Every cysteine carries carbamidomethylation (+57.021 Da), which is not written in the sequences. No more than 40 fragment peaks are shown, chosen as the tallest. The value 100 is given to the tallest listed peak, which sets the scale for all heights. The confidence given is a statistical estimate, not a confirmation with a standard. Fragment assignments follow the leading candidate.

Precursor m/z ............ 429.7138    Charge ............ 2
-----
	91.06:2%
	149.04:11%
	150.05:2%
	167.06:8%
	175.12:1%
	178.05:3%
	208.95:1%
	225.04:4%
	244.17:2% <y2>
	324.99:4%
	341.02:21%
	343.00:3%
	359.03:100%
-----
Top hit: (+42.01)-TEEVNPK (possible)
Measured neutral mass: 857.413 Da

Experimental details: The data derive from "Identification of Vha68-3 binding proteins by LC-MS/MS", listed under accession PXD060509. The material is from Drosophila melanogaster. Conditions of this sample: strain: S2 cell line; material: cells; extract: anti-HA immunoprecipitate, in-gel digest. Protease used: trypsin. Instrument: Orbitrap Fusion Lumos. Where isotope peaks gave a fragment's charge, it was converted to its singly charged m/z.